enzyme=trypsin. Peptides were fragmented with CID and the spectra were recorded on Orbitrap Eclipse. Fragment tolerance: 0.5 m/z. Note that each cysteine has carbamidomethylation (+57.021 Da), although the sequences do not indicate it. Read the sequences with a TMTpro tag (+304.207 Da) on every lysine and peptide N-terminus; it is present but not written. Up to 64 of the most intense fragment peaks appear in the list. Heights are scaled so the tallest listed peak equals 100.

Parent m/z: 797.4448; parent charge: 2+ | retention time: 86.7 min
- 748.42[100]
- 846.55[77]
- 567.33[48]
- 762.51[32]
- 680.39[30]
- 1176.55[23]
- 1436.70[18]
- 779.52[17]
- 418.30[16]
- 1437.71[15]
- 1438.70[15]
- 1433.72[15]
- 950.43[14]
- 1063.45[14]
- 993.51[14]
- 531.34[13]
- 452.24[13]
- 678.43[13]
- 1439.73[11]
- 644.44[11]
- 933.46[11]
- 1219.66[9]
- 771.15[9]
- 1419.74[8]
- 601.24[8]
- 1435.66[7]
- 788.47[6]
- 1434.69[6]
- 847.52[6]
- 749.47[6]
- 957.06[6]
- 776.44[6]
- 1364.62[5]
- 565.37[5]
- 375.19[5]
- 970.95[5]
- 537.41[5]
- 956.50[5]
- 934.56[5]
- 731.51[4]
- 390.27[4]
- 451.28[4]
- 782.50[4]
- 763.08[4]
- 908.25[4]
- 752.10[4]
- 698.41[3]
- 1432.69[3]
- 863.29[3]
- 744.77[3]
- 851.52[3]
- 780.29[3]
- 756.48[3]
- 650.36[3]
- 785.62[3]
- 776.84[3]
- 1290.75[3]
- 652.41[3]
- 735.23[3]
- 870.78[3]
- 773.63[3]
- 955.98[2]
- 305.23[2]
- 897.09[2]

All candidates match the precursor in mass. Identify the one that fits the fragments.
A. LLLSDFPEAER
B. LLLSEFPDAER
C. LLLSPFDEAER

A: LLLSDFPEAER. Ion types: b and y; matched: 16 for A, 12 for B and 12 for C.

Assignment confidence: 99%
Peak identities: y3+ at 375.19, a1+ at 390.27, b1+ at 418.30, b2+ at 531.34, y5+ at 601.24, b3+ at 644.44, b4+ at 731.51, y6+ at 748.42, y6+ isotope at 749.47, parent-H2O++ at 788.47, b5+ at 846.55, b5+ isotope at 847.52, y7+ at 863.29, y8-NH3+ at 933.46, y8-NH3+ isotope at 934.56, y8+ at 950.43, b6+ at 993.51, y9+ at 1063.45, y10+ at 1176.55, b8+ at 1219.66, b9+ at 1290.75, b10+ at 1419.74